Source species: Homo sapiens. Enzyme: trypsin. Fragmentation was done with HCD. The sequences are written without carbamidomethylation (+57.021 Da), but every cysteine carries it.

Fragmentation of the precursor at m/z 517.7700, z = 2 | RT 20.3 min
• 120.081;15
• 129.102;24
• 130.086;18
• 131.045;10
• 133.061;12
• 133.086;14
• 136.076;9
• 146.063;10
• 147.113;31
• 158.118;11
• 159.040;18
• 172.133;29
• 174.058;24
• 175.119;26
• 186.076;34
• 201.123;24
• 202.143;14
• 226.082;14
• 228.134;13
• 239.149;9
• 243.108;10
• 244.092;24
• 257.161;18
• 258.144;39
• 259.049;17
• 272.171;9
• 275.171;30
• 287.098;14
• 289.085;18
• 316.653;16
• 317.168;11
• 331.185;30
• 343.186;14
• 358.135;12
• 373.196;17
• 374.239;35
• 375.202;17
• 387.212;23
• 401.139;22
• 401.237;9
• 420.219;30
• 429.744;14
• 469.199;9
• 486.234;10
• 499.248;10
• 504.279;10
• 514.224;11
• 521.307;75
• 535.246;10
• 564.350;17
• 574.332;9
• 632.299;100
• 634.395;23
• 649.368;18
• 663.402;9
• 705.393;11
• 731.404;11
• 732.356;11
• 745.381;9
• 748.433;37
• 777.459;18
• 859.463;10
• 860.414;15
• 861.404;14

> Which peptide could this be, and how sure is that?
* (carb)-DQNIFVQK, probability 0.99

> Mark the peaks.
521.307	y_4
258.144	y_2-NH3
748.433	y_6
374.239	y_3
147.113	y_1
275.171	y_2
129.102	y_1-H2O
634.395	y_5
401.139	b_3
130.086	y_1-NH3
159.040	b_1
257.161	y_2-H2O
375.202	int NIF
120.081	imm F
287.098	b_2
514.224	b_4
731.404	y_6-NH3
131.045	a_1
504.279	y_4-NH3
859.463	y_7-NH3

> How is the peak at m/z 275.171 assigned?
It is y_2 at m/z 275.171: the last 2 residues (QK), charge 1+.

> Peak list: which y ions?
y1, y2, y3, y4, y5 and y6.

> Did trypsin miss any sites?
None present.